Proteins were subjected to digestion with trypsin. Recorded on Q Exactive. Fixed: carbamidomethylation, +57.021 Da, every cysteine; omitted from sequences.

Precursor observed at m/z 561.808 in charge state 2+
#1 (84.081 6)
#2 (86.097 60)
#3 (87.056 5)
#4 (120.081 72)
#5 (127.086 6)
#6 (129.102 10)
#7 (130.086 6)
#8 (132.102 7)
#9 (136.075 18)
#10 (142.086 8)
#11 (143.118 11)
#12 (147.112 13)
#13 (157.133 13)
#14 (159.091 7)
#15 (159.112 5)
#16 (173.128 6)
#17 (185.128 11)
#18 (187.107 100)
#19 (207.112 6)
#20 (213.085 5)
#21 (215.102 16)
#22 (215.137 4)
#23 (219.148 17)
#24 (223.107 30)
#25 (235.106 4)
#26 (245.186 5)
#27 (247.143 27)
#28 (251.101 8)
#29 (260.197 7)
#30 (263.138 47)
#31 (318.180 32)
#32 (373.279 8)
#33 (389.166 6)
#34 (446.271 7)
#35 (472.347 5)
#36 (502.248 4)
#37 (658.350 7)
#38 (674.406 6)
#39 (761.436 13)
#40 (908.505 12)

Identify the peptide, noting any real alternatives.
DVFSSDVLLK
Reliability: 0.99
Alternatives: none

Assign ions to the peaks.
187.107 is a2 | 120.081 is immonium F | 86.097 is immonium L/I | 247.143 is VF internal | 219.148 is VF-CO internal | 215.102 is b2 | 147.112 is y1 | 761.436 is y7 | 908.505 is y8 | 129.102 is y1-H2O | 373.279 is y3 | 260.197 is y2 | 674.406 is y6 | 84.081 is immonium K-NH3 | 207.112 is FS-CO internal | 130.086 is y1-NH3 | 389.166 is SSDV internal | 472.347 is y4 | 235.106 is FS internal

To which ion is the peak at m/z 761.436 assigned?
The signal at m/z 761.436 is annotated y7: the last 7 residues (SSDVLLK), charge 1+.

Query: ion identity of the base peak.
The signal at m/z 187.107 corresponds to a2, namely the first 2 residues (DV), charge 1+, minus CO.

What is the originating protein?
NAD(P) transhydrogenase, mitochondrial isoform X1 (nnt, A0AC58I8H8), residues 114 to 123.

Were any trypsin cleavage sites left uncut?
No, none.